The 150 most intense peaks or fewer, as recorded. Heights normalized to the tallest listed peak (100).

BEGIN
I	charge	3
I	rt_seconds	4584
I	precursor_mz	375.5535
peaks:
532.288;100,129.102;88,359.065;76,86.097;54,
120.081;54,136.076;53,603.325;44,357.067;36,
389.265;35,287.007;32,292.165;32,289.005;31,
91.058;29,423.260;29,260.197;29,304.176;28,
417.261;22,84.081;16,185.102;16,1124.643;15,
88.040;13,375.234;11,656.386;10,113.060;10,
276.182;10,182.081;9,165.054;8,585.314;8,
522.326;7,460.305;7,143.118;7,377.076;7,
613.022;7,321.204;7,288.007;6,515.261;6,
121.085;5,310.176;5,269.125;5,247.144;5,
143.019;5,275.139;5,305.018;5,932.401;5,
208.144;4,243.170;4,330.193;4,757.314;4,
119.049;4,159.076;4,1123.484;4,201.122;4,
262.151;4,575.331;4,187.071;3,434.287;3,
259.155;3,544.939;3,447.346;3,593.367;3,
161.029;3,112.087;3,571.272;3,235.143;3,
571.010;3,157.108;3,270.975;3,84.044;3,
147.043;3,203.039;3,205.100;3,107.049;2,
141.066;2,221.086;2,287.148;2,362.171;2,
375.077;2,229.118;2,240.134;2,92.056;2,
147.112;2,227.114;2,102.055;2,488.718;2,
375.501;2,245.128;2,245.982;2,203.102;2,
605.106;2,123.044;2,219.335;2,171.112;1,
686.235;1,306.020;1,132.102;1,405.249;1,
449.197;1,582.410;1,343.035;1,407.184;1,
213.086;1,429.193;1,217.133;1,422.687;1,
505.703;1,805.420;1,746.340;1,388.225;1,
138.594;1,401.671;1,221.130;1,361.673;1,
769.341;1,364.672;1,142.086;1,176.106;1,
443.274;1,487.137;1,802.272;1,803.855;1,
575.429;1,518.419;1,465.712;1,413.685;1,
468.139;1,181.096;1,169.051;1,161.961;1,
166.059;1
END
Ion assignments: 132.10: y1, 260.20: y2, 423.26: y3, 522.33: y4, 593.37: y5, 304.18: b2, 417.26: b3, 532.29: b4, 603.33: b5, 243.17: y2-NH3, 405.25: y3-H2O, 287.15: b2-NH3, 515.26: b4-NH3, 585.31: b5-H2O, 276.18: a2, 389.27: a3, 575.33: a5, 1124.64: precursor, 143.12: internal AV-CO, 159.08: internal DA-CO, 171.11: internal AV, 187.07: internal DA, 201.12: internal ID-CO, 229.12: internal ID, 292.17: internal YK, 84.08: immonium K-NH3, 86.10: immonium L/I, 88.04: immonium D, 112.09: immonium R-NH3, 120.08: immonium F, 136.08: immonium Y, 121.09: immonium F 13C
Peptide: RFIDAVYKL (firm)
Intensity explained: 52% | Bond coverage: 7 of 8

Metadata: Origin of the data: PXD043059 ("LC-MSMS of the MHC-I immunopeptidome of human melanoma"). Sample organism: Homo sapiens. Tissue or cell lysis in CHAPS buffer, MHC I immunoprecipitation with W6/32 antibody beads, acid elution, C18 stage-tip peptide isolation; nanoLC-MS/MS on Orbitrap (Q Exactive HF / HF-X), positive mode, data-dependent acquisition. Experimental condition: extract: MHC class I immunoprecipitated peptides. Digestion protocol: none (no protease).